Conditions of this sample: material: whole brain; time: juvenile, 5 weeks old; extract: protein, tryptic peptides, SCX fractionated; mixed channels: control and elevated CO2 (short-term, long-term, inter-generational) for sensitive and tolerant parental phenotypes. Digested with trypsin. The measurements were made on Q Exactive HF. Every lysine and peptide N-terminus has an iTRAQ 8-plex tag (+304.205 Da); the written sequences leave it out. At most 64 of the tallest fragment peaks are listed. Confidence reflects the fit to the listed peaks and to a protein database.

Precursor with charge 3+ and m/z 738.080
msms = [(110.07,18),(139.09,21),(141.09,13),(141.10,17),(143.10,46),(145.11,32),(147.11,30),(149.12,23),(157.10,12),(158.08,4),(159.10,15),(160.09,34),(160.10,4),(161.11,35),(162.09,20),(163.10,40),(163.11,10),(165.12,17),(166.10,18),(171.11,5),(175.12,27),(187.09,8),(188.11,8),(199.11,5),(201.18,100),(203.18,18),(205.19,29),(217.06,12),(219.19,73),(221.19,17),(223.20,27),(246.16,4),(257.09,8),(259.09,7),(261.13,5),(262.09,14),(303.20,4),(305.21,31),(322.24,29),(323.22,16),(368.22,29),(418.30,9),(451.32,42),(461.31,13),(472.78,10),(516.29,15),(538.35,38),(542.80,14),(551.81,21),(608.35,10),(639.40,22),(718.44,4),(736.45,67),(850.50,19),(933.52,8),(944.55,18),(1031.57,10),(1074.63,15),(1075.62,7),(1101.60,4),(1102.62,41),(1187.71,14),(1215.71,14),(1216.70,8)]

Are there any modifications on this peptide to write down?
Yes: oxidation on M10.

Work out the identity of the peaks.
451.32 y1 | 538.35 y2 | 639.40 y3 | 736.45 y4 | 850.50 y5 | 461.31 b1 | 944.55 b6 | 472.78 b6^2 | 1031.57 b7 | 516.29 b7^2 | 1102.62 b8 | 551.81 b8^2 | 1215.71 b9 | 608.35 b9^2 | 718.44 y4-H2O | 933.52 y6-CH4SO | 542.80 b8-H2O^2 | 305.21 whole tag

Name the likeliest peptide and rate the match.
RPISADSAIM(ox)NPTSK [99%]

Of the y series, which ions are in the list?
y1, y2, y3, y4 and y5.